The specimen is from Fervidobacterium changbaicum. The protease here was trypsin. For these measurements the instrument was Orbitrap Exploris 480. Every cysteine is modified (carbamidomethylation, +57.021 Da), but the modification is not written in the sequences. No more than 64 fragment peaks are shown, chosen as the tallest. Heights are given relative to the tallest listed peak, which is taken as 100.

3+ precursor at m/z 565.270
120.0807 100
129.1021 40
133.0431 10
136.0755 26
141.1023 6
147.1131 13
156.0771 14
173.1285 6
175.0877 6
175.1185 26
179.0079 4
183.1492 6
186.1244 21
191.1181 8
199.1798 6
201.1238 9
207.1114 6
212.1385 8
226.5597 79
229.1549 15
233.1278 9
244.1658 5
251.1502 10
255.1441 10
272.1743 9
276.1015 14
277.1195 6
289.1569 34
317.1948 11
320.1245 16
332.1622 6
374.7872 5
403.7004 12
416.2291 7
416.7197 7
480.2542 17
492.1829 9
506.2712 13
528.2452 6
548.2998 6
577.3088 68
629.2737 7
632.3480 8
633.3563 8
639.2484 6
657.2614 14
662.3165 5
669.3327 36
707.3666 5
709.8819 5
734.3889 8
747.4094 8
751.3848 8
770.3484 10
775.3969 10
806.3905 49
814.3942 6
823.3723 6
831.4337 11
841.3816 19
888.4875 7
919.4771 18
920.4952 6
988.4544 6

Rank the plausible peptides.
ENEHFIAFEPYAAR
Certainty: near certain
Other contenders: none

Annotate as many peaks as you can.
imm(F) 120.0807 | imm(Y) 136.0755 | y1 175.1185 | y5 2+ 289.1569 | y3 317.1948 | b5-H2O 2+ 320.1245 | int. PYA 332.1622 | y4 480.2542 | b4-H2O 492.1829 | y5 577.3088 | b5-H2O 639.2484 | b5 657.2614 | b6 770.3484 | b7-H2O 823.3723 | b7 841.3816 | b8 988.4544

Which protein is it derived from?
Galactose-1-phosphate uridylyltransferase (galT, A0ABX5QPN1), residues 214 to 227.

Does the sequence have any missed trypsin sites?
The peptide contains none.

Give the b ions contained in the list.
b5, b6, b7 and b8.

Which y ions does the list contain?
y1, y3, y4 and y5.